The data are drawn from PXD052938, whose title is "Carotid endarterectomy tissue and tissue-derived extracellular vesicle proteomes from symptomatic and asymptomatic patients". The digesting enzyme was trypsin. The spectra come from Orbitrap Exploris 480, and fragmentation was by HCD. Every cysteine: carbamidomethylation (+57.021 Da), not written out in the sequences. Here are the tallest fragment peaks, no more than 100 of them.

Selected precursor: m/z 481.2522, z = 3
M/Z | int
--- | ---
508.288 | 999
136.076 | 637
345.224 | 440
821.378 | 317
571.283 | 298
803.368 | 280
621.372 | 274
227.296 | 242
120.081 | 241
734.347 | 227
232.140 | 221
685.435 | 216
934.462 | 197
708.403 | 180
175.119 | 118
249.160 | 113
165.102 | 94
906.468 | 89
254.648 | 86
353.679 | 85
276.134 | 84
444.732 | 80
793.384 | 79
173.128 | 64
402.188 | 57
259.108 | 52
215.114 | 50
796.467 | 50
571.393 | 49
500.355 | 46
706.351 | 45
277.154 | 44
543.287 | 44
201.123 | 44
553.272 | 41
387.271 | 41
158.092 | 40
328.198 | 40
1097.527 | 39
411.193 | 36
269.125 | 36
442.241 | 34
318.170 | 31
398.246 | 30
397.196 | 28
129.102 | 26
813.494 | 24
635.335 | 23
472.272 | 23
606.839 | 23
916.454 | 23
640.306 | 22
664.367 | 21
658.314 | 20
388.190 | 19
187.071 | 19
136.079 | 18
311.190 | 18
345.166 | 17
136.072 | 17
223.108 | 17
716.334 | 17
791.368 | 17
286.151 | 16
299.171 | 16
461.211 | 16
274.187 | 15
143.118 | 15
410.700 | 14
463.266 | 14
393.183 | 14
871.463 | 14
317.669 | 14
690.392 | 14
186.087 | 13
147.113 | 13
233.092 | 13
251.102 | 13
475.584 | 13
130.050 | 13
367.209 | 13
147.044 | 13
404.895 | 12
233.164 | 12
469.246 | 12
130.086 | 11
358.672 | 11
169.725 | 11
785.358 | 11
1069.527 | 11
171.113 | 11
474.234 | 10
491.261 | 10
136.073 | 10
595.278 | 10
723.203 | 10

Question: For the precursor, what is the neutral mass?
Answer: With 1.00728 as the proton mass, (m/z − 1.00728) × 3 = 1440.735 Da.

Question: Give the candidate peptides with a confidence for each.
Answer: ERVGEYSLYIGR
Estimated probability: 99%
Not ruled out: none found

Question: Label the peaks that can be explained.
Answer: 136.076 is imm. Y, 143.118 is int(IG-28), 158.092 is y1-17, 171.113 is int(IG), 173.128 is int(SL-28), 175.119 is y1, 187.071 is int(GE), 201.123 is int(SL), 215.114 is y2-17, 223.108 is int(YS-28), 232.140 is y2, 233.092 is int(YS-18), 249.160 is int(LY-28), 251.102 is int(YS), 254.648 is y4^2, 269.125 is b2-17, 277.154 is int(LY), 286.151 is b2, 311.190 is y5^2, 328.198 is y3-17, 345.224 is y3, 358.672 is b6-18^2, 367.209 is b3-18, 402.188 is b7-18^2, 411.193 is b7^2, 442.241 is b4, 491.261 is y4-17, 508.288 is y4, 543.287 is a5, 553.272 is b5-18, 571.283 is b5, 621.372 is y5, 690.392 is y6-18, 706.351 is a6, 708.403 is y6, 716.334 is b6-18, 734.347 is b6, 793.384 is a7, 803.368 is b7-18, 821.378 is b7, 871.463 is y7, 906.468 is a8, 916.454 is b8-18, 934.462 is b8, 1069.527 is a9, 1097.527 is b9

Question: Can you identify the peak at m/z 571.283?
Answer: At m/z 571.283 the ion is b5, which denotes the first 5 residues (ERVGE), charge 1+.